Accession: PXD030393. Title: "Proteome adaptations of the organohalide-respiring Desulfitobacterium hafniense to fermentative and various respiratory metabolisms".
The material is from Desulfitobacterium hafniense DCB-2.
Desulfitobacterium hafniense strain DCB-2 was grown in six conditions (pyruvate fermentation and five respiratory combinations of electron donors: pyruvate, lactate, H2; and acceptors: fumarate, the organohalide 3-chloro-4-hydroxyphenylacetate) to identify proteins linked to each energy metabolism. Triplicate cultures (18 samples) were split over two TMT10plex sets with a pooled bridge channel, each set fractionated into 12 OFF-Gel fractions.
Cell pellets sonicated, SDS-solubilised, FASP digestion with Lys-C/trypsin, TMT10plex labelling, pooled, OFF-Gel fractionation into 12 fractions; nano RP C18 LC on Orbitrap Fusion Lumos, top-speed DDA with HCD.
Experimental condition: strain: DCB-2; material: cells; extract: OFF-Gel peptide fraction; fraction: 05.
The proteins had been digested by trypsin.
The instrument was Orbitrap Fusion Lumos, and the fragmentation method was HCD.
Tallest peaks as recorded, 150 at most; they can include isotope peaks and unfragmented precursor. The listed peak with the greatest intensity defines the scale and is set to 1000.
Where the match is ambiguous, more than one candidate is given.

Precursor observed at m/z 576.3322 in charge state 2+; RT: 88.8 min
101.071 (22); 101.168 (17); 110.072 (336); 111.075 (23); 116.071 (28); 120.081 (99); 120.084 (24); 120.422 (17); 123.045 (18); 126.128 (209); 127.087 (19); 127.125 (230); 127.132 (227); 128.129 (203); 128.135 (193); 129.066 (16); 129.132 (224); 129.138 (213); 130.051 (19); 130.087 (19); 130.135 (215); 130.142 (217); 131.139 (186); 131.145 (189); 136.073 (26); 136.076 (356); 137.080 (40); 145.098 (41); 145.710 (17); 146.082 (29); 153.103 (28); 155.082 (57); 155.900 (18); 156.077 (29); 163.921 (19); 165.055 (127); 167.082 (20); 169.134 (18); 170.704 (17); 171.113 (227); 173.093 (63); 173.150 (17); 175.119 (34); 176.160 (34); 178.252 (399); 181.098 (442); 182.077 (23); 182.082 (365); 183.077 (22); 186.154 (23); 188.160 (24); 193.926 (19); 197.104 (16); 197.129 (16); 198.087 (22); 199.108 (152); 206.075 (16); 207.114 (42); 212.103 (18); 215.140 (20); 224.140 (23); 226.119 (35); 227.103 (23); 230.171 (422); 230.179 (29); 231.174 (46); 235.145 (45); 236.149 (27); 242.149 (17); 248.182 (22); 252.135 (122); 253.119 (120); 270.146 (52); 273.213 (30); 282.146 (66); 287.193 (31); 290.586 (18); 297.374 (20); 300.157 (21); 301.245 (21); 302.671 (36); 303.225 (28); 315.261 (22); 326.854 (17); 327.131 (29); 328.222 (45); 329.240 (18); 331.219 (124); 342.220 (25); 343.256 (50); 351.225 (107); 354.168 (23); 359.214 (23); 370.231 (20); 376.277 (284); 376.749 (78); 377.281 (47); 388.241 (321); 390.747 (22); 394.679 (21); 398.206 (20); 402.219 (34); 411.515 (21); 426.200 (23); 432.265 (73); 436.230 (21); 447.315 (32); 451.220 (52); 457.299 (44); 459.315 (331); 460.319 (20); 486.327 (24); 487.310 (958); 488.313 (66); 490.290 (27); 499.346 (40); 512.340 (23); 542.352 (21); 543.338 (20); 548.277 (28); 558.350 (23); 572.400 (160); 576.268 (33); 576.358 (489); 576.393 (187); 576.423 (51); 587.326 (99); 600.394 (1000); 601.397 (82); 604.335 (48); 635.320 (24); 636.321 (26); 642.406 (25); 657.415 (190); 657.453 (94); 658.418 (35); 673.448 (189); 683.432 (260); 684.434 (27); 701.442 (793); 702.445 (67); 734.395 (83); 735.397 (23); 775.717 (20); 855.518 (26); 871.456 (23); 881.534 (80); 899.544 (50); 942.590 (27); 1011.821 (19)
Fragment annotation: y1 +Y (182.082), y2 +A (253.119), y3 +T (354.168), y4 +P (451.220), b1 +(+229.16)-T (331.219), b2 +G (388.241), b3 +V (487.310), b4 +L (600.394), b5 +T (701.442), b7 +PT (899.544), b2-H2O (370.231), b5-H2O (683.432), b7-H2O (881.534), a1 (303.225), a3 (459.315), a4 (572.400), a5 (673.448), TA-CO internal (145.098), TA-H2O internal (155.082), TP-CO internal (171.113), TA internal (173.093), TP-H2O internal (181.098), LT-H2O internal (197.129), TP internal (199.108), LT internal (215.140), PTA-H2O internal (252.135), PTA internal (270.146), TPT-H2O internal (282.146), TPT internal (300.157), immonium Y (136.076), whole tag (230.171), reporter (126.128), reporter (127.125), reporter (127.132), reporter (128.129), reporter (128.135), reporter (129.132), reporter (129.138), reporter (130.135), reporter (130.142), reporter (131.139), reporter (131.145), immonium Y isotope (137.080), whole tag isotope (231.174), a3 isotope (460.319), b3 isotope (488.313), b4 isotope (601.397), b5-H2O isotope (684.434), b5 isotope (702.445)
Interpretation: (+229.16)-TGVLTPTAY
Confidence: 0.99
Lower-ranked matches: nothing close
Molecular formula: C50[13C]4H87N10[15N]O16; Precursor error: +5.4 ppm; Share of listed intensity explained: 66%; Bonds covered: 8 of 8; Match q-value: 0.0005; Protein match: DNA ligase (ligA, B8FP44); Taxon: Desulfitobacterium hafniense; Precursor neutral mass: 1150.650 Da